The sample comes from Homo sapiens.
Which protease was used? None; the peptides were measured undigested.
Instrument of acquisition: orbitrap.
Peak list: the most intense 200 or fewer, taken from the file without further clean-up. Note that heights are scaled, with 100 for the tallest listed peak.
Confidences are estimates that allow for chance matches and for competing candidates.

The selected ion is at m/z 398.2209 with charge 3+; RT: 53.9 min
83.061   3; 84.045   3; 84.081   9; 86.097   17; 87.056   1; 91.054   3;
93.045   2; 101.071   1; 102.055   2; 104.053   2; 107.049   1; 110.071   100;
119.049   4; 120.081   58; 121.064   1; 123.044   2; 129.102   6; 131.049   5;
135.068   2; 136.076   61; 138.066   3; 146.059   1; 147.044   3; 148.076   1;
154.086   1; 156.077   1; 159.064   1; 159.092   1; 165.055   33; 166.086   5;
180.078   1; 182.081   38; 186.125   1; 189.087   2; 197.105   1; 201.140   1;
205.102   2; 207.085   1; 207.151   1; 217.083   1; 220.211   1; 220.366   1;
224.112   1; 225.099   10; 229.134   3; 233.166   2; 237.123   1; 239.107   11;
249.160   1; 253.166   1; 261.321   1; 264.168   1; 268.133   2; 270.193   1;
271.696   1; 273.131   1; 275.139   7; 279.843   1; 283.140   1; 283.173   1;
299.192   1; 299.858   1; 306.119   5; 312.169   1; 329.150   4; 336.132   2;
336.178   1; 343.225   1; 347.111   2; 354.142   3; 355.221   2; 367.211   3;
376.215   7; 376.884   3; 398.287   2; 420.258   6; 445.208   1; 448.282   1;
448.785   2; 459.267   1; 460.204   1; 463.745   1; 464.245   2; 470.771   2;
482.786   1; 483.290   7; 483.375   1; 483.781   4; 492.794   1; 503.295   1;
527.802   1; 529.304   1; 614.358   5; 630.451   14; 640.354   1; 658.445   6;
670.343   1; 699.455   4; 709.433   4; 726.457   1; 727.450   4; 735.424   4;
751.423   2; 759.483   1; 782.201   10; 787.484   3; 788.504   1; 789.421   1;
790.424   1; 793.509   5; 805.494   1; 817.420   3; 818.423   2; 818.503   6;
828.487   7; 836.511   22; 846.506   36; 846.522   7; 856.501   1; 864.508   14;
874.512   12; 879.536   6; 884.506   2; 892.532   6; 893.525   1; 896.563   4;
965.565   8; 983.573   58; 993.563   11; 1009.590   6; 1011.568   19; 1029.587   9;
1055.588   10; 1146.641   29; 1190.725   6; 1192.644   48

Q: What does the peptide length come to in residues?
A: It contains 9 residues.

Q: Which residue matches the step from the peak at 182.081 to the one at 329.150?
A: Observed difference: 147.069. Matching residue: phenylalanine (F). Residue mass: 147.068.

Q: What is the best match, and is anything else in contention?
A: HSELRKLFY (prob. 0.99)

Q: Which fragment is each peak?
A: [(110.07, "immonium H"), (136.08, "immonium Y"), (120.08, "immonium F"), (1192.64, "prec"), (182.08, "y1"), (846.51, "b7-H2O"), (836.51, "a7"), (1011.57, "b8"), (86.10, "immonium L/I"), (864.51, "b7"), (993.56, "b8-H2O"), (225.10, "b2"), (1055.59, "y8"), (84.08, "immonium K-NH3"), (376.22, "b6++"), (420.26, "y6++"), (329.15, "y2"), (354.14, "b3"), (367.21, "b6-H2O++"), (84.05, "immonium E-H2O"), (336.13, "b3-H2O"), (189.09, "int. SE-CO"), (102.06, "immonium E"), (751.42, "b6"), (398.29, "int. LRK"), (217.08, "int. SE"), (197.11, "a2"), (312.17, "b5++"), (207.09, "b2-H2O"), (270.19, "int. LR")]

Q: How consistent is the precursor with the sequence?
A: The calculated value is m/z 398.2206, and the resulting error is +0.7 ppm.

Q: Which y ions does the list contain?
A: y1, y2, y6 and y8.

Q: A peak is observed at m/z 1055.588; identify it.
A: It is y8 at m/z 1055.588: the last 8 residues (SELRKLFY), charge 1+.

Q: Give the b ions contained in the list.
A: b2, b3, b5, b6, b7 and b8.